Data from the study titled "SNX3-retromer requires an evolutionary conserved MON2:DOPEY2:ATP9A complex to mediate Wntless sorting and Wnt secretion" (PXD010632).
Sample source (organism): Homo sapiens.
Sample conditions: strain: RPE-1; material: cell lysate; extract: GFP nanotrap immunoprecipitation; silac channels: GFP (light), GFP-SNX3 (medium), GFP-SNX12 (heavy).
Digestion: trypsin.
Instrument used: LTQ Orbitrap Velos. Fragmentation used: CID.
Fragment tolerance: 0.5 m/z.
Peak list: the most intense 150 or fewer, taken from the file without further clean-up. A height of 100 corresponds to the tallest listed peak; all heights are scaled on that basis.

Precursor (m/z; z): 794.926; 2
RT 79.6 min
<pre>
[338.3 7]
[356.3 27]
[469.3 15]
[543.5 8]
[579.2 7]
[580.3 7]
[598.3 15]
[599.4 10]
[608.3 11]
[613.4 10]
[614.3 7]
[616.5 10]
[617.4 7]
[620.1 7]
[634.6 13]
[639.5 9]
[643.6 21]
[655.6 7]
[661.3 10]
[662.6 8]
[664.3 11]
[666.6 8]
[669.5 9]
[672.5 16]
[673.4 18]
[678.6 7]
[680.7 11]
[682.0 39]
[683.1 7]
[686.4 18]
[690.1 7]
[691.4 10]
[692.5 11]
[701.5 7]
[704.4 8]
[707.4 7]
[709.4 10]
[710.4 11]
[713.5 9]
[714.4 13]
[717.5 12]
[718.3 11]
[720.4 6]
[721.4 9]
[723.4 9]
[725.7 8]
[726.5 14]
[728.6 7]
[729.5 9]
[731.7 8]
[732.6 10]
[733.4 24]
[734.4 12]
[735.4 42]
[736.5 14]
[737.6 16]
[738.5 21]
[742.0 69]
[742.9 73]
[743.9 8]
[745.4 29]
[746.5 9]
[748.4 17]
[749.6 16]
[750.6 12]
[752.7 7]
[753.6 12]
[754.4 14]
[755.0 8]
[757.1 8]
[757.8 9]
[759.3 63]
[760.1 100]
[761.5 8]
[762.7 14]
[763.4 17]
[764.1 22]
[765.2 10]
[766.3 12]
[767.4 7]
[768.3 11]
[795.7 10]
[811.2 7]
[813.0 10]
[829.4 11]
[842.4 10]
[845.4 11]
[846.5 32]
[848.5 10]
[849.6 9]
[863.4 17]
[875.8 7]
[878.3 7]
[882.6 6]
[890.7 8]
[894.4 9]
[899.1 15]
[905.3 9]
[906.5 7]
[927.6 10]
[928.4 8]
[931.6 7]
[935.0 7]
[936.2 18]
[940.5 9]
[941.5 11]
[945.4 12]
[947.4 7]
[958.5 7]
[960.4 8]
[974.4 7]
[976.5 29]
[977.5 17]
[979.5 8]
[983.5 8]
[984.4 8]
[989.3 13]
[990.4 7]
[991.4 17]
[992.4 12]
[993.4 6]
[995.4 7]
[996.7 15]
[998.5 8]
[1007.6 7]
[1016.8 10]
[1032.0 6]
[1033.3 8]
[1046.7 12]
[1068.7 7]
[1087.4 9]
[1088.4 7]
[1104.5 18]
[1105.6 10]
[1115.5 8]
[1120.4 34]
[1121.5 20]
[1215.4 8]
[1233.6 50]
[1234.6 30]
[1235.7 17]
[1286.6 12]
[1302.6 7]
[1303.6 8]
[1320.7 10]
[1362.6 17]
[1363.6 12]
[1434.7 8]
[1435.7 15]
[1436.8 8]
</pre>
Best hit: LLEEQLQHEISNK(+8.01) (prob. 0.99)
Mods: a heavy SILAC label on K13; Chemical formula: C62[13C]6H113N17[15N]2O24; Monoisotopic mass: 1587.8348 Da; Intensity explained: 26%; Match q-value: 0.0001; Species: Homo sapiens; Order taken from the database: I10-S11
Annotated peaks: 1233.6 -> y10, 735.4 -> y6, 682.0 -> y11++, 1120.4 -> b9, 1234.6 -> y10 13C, 976.5 -> y8, 356.3 -> y3 or b3, 738.5 -> y12++, 1121.5 -> b9 13C, 1104.5 -> y9, 977.5 -> y8 13C, 991.4 -> b8, 863.4 -> y7, 1362.6 -> y11, 598.3 -> y5, 469.3 -> y4, 736.5 -> y6 13C, 1363.6 -> y11 13C, 992.4 -> b8 13C, 845.4 -> y7-H2O, 709.4 -> b6-NH3, 613.4 -> b5, 1105.6 -> y9 13C, 1320.7 -> b11, 1303.6 -> b11-NH3, 1434.7 -> b12, 974.4 -> b8-NH3, 958.5 -> y8-H2O, 1302.6 -> b11-H2O